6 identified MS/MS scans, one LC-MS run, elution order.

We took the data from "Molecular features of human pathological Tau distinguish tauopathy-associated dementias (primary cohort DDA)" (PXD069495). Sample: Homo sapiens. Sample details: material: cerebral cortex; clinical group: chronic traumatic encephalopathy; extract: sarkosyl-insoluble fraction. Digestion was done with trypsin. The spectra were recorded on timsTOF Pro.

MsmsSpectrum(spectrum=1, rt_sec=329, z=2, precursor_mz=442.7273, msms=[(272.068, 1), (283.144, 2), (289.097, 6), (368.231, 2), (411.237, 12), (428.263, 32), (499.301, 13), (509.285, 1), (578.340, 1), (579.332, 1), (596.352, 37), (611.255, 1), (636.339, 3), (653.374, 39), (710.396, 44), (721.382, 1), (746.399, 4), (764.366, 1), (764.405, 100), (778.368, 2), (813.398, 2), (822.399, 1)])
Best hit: C(pam)GGPAPGVR, probability 99%
Precursor error: +7.5 ppm | Share of listed intensity explained: 60% | Source protein: Neurocan core protein (NCAN, O14594)
Peak annotations: 289.097: b3, 411.237: y4-17, 428.263: y4, 499.301: y5, 579.332: y6-17, 596.352: y6, 653.374: y7, 710.396: y8

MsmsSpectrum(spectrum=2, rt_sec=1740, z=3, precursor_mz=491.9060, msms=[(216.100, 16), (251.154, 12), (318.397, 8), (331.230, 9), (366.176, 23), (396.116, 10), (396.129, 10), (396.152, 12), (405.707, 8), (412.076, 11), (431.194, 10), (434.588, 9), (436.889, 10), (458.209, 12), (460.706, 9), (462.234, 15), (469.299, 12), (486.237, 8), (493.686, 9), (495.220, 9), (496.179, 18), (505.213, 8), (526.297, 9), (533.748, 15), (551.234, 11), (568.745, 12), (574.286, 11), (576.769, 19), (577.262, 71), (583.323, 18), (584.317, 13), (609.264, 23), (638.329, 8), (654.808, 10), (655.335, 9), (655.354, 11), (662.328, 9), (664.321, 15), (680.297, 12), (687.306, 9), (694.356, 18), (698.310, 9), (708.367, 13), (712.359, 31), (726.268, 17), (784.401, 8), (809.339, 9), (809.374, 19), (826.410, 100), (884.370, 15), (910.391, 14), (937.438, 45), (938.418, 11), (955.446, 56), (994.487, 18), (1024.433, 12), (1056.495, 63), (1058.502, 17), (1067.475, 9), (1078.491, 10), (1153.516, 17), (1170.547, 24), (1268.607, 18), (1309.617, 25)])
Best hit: FGVNTENEDHLAK, probability 99%
Precursor error: +4.5 ppm | Share of listed intensity explained: 53% | Source protein: 3',5'-cyclic-AMP phosphodiesterase 4B (PDE4B, Q07343)
Peak annotations: 331.230: y3, 366.176: int. DHL, 486.237: parent-17^3, 495.220: int. EDHL, 496.179: int. NEDH, 576.769: y10-18^2, 577.262: y10-17^2, 583.323: y5, 654.808: y12-18^2, 694.356: y6-18, 712.359: y6, 809.374: y7-17, 826.410: y7, 937.438: y8-18, 938.418: y8-17, 955.446: y8, 1056.495: y9, 1153.516: y10-17, 1170.547: y10, 1309.617: y12-17

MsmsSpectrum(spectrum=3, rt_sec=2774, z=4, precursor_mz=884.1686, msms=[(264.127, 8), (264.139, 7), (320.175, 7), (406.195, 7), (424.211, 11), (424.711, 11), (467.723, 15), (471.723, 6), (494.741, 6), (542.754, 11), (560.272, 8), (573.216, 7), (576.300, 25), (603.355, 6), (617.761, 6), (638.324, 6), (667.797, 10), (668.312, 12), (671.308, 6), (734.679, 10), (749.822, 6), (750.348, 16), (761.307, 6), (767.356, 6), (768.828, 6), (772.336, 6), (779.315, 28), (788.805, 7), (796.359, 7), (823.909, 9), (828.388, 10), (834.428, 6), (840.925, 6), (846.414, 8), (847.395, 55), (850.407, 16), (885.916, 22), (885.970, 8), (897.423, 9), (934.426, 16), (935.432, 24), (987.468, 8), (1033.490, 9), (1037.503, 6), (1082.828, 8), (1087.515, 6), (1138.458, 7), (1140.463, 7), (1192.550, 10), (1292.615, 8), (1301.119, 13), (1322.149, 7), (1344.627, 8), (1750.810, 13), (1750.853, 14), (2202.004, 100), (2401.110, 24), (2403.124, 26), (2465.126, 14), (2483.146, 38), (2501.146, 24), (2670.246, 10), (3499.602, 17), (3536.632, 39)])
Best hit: YRPENTPEPVSTSVSHYGAEPTTVSPC(pam)PSSSAK, probability 90%
Precursor error: +1.0 ppm | Share of listed intensity explained: 42% | Source protein: Tyrosine-protein kinase Yes (YES1, P07947)
Peak annotations: 320.175: b2, 424.211: y8^2, 424.711: y8^2 13C, 467.723: y9^2, 542.754: b9^2, 576.300: y6, 734.679: b20^3, 750.348: y7, 847.395: y8, 934.426: y9, 987.468: b8, 1033.490: y10, 2202.004: b20, 2483.146: b23-18, 2501.146: b23, 2670.246: b25-17

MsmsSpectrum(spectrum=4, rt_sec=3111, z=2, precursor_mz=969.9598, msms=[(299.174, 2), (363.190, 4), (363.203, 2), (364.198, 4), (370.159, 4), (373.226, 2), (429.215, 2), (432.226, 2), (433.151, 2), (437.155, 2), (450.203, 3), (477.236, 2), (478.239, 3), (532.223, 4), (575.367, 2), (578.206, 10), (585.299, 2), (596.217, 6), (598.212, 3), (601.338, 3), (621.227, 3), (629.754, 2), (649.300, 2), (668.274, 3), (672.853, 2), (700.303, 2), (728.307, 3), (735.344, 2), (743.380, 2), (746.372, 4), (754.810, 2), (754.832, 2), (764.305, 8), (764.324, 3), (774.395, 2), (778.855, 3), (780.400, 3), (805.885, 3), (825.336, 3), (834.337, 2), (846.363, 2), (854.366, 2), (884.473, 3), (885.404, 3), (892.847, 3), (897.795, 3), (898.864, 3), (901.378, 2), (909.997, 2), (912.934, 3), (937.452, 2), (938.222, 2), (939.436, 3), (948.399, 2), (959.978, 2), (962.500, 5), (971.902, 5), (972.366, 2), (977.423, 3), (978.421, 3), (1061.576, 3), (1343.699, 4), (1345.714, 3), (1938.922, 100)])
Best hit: GGYGGGM(ox)PANVQMQLVDTK, probability 90%
Precursor error: +3.9 ppm | Share of listed intensity explained: 53% | Source protein: CDC42 small effector protein 2 (CDC42SE2, Q9NRR3)
Peak annotations: 363.190: y3, 578.206: b7-18, 596.217: b7, 764.305: b9, 774.395: y14^2, 912.934: y17^2, 962.500: y8, 977.423: b11, 978.421: b11 13C, 1061.576: y9, 1343.699: y12, 1938.922: parent

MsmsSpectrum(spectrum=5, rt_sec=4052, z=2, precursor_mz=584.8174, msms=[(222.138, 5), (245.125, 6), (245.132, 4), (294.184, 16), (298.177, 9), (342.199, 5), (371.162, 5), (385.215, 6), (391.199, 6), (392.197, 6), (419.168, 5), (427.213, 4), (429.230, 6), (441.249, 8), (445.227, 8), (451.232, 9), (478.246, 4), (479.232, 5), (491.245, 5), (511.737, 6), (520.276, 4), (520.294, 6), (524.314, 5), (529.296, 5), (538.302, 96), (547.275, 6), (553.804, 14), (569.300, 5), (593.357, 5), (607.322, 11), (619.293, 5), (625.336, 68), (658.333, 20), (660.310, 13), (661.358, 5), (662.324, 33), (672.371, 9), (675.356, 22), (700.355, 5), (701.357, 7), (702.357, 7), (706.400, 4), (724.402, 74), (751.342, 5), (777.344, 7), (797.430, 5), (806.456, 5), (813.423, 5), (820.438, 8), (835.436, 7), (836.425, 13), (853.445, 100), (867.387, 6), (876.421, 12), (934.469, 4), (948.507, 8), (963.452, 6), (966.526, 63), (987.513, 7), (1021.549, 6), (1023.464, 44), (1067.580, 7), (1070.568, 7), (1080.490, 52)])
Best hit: TTLEVSPFFK, probability 99%
Precursor error: +2.3 ppm | Share of listed intensity explained: 56% | Source protein: Inositol-trisphosphate 3-kinase B (ITPKB, P27987)
Peak annotations: 294.184: y2, 298.177: b3-18, 342.199: int. LEV, 392.197: int. PFF, 427.213: b4-18, 441.249: y3, 445.227: b4, 479.232: int. SPFF, 520.294: y4-18, 538.302: y4, 607.322: y5-18, 625.336: y5, 706.400: y6-18, 724.402: y6, 835.436: y7-18, 836.425: y7-17, 853.445: y7, 948.507: y8-18, 966.526: y8, 1067.580: y9

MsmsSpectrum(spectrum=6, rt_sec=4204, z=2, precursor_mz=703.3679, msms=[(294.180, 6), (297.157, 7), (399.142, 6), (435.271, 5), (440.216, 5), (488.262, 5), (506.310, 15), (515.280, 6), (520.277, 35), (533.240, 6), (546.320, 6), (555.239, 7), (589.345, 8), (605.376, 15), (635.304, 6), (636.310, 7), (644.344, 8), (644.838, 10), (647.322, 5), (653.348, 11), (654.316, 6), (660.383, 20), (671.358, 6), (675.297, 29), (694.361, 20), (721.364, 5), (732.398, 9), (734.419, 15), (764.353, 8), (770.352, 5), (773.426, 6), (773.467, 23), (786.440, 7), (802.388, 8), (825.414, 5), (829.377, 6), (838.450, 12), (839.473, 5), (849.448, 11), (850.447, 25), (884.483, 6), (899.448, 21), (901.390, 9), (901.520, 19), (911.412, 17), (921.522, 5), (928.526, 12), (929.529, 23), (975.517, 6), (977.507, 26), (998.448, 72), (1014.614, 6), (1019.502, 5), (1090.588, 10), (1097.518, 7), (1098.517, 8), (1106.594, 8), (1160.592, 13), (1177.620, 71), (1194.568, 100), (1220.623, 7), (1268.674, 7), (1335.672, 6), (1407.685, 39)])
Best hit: M(ox)EDIQLAMVIAR, probability 90%
Precursor error: +7.6 ppm | Share of listed intensity explained: 11% | Source protein: DmX-like protein 2 (DMXL2, Q8TDJ6)
Peak annotations: 589.345: y5, 660.383: y6, 671.358: parent-64^2, 694.361: parent-18^2, 773.467: y7, 901.520: y8, 1014.614: y9